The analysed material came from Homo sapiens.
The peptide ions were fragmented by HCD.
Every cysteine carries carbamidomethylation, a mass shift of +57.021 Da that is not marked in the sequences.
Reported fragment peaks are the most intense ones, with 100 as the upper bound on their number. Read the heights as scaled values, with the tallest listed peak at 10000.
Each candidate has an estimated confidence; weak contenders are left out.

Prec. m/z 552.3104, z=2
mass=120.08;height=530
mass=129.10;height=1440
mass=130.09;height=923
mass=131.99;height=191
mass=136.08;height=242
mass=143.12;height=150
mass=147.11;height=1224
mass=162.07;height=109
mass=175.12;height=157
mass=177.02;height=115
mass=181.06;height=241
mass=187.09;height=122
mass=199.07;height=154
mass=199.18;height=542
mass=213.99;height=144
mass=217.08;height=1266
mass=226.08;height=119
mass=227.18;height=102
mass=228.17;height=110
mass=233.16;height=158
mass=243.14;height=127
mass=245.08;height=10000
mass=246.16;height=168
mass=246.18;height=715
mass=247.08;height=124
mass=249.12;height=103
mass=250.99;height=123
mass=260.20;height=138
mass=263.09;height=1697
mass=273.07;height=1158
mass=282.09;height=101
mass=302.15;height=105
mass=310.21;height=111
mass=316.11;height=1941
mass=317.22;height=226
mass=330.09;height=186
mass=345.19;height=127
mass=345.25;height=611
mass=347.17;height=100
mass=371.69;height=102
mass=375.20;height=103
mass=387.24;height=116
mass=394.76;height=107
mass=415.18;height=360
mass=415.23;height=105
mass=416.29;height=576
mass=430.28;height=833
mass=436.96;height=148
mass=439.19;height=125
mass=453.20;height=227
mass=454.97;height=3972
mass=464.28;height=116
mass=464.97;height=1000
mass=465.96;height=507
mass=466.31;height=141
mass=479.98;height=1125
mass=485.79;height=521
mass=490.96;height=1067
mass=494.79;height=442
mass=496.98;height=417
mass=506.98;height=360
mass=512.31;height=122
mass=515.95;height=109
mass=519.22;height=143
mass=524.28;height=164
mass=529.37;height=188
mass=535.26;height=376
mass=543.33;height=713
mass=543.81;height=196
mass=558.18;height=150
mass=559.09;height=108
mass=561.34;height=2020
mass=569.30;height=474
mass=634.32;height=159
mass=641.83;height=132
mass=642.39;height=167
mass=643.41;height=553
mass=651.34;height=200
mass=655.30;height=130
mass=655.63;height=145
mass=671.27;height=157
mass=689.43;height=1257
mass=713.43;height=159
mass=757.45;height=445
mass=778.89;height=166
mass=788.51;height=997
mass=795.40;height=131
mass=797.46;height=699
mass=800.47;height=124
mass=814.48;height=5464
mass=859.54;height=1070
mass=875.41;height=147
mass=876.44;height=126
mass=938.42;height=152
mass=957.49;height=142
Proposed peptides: {"DEAVKPFGLK": 0.99}
Formula: C51H82N12O15
Calculated monoisotopic mass: 1102.6023 Da
Matched intensity: 47%
Annotated peaks:
120.08 Imm-F
129.10 y1-H2O+
130.09 y1-NH3+
147.11 y1+
217.08 a2+
228.17 int VK
245.08 b2+
260.20 y2+
302.15 int PFG
316.11 b3+
317.22 y3+
394.76 y7++
415.18 b4+
415.23 int PFGL
430.28 y8++
464.28 y4+
485.79 y9-H2O++
494.79 y9++
543.81 p-NH3++
561.34 y5+
689.43 y6+
788.51 y7+
859.54 y8+
957.49 b9+